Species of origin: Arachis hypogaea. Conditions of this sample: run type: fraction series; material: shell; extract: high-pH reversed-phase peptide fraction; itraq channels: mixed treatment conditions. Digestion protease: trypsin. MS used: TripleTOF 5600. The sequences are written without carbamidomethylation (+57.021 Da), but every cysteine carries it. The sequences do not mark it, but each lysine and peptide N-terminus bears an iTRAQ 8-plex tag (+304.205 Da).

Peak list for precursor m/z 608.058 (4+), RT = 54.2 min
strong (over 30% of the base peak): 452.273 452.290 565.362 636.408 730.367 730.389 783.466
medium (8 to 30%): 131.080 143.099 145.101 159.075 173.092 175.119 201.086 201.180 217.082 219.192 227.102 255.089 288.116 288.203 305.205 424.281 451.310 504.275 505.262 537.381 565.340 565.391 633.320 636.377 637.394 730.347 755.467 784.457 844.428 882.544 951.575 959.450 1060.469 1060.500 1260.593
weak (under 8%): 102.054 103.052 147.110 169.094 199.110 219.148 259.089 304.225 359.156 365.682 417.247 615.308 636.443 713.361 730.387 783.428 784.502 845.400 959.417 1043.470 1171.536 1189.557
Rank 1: FIAFVSAEAETDNPESELR
Conf.: 99%
Could also be: none
Monoisotopic mass: 2428.2065 Da | Intensity explained: 59% | Taxon: Arachis hypogaea | Observed mass: 2428.203 Da | Order taken from the database: S6-E8, A9-E10
Explained peaks: 102.054 = imm. E | 159.075 = int SA | 173.092 = int AE-28 | 175.119 = y1 | 201.086 = int AE | 217.082 = int TD | 227.102 = int PE | 288.116 = int SAE | 288.203 = y2 | 359.156 = int SAEA | 417.247 = y3 | 424.281 = a1 | 452.273 = b1 | 504.275 = y4 | 565.362 = b2 | 615.308 = y5-18 | 633.320 = y5 | 636.408 = b3 | 730.367 = y6 | 783.466 = b4 | 844.428 = y7 | 882.544 = b5 | 951.575 = b6-18 | 959.450 = y8 | 1043.470 = y9-17 | 1060.500 = y9 | 1171.536 = y10-18 | 1260.593 = y11